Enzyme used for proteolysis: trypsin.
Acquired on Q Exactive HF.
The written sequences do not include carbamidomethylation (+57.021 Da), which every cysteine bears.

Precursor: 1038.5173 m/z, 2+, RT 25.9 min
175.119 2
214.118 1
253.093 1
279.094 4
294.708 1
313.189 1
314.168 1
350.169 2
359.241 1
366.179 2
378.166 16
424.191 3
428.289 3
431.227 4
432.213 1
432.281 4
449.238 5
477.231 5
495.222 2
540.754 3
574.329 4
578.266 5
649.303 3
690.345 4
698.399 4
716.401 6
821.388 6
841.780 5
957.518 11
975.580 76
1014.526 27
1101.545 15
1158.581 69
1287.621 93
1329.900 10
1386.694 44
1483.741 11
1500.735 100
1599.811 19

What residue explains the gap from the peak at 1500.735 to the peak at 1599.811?
Between the peaks lies a gap of 99.076, matching valine (V), for which the residue mass is 99.068.

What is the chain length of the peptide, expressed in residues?
The peptide is 20 residues long.

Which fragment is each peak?
y1 +R 175.119 | y3 +AI 359.241 | y5 +SQ 574.329 | y9 957.518 | y10 +G 1014.526 | y11 +S 1101.545 | y12 +G 1158.581 | y13 +E 1287.621 | y14 +V 1386.694 | y15 +N 1500.735 | y16 +V 1599.811 | b2 +YD 279.094 | b3 +V 378.166 | b4 +V 477.231 | b6 +VN 690.345 | y15-NH3 1483.741 | a3 350.169 | a4 449.238 | internal-VN 214.118 | internal-VVN 313.189 | internal-DVV 314.168

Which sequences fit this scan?
YDVVVNVEGSGPSAQSQAIR, probability 99%

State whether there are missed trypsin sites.
None.

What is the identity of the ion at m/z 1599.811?
Ion y16 is the peak at m/z 1599.811: the last 16 residues (VNVEGSGPSAQSQAIR), charge 1+.